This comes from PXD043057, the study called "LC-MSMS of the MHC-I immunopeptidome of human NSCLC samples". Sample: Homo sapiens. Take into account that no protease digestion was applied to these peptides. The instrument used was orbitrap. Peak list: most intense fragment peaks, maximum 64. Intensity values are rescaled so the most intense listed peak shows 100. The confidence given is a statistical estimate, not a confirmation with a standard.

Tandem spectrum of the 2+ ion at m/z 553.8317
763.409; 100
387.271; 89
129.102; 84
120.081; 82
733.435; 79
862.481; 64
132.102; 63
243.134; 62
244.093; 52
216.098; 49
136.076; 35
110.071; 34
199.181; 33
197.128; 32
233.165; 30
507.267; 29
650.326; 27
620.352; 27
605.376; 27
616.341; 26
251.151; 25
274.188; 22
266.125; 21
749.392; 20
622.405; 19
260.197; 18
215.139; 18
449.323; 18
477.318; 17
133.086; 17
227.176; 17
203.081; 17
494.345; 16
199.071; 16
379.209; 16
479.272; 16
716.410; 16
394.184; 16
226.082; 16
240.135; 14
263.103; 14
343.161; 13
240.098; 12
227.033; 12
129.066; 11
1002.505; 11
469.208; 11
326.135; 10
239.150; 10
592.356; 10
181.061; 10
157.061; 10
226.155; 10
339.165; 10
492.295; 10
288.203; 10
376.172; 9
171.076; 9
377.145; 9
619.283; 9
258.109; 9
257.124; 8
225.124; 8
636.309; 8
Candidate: ILIHQQIEL (confidence 0.75) / LIHQQIELL (confidence 0.10)
Observed mass: 1105.649 Da
Fragment ions for the leading candidate: b(6) 733.435, y(7)-H2O 862.481, y(1) 132.102, y(2)-H2O 243.134, imm(H) 110.071, a(2) 199.181, IHQQ internal 507.267, b(5) 605.376, y(6)-H2O 749.392, a(4) 449.323, b(4) 477.318, b(2) 227.176, IHQ internal 379.209, b(6)-NH3 716.410, HQQ internal 394.184, LIHQ internal 492.295
Likely also present: NEVFNDVRL, 2+, precursor 553.29. Ions: b(2) 244.093, y(2) 288.203, b(3) 343.161, y(3) 387.271, y(5) 616.341, y(6) 763.409